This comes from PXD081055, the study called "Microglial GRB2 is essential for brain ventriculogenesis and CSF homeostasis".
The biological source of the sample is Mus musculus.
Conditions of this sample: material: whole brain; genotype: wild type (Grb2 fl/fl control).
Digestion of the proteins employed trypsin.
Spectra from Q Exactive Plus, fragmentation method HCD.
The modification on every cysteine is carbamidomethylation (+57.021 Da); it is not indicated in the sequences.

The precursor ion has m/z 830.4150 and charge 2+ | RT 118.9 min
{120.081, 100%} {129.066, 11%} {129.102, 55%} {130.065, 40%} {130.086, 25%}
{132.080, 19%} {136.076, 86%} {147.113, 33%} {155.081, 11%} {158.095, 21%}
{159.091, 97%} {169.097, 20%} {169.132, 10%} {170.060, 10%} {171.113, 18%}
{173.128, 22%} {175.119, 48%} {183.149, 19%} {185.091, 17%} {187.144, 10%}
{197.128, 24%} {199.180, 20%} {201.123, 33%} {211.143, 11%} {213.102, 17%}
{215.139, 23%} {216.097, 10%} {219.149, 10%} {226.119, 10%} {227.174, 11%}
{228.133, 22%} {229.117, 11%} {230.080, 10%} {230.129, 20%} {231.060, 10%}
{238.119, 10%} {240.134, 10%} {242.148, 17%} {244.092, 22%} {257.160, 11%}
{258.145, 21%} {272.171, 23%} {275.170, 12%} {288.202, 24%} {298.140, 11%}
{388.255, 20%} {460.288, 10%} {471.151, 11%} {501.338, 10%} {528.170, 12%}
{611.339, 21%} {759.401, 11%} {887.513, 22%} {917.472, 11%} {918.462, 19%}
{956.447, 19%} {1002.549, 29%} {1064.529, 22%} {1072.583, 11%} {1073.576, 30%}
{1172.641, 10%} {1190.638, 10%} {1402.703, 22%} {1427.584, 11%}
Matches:
* WADDGLDTGDLLLQK - 99%
Elemental formula: C73H114N18O26; Calculated mass: 1658.8152 Da; Mass error: +0.2 ppm; Backbone bonds with an ion: 8 of 14; Protein match: Cytosolic 10-formyltetrahydrofolate dehydrogenase (Aldh1l1, Q8R0Y6); Organism: Mus musculus; Peptide ends: one end was not made by the enzyme
Fragment assignments: 129.10 y(1)-H2O; 130.09 y(1)-NH3; 147.11 y(1); 159.09 imm W; 230.13 a(2); 257.16 y(2)-H2O; 258.15 y(2)-NH3; 275.17 y(2); 388.26 y(3); 501.34 y(4); 887.51 y(8); 1002.55 y(9); 1172.64 y(11); 1402.70 y(13)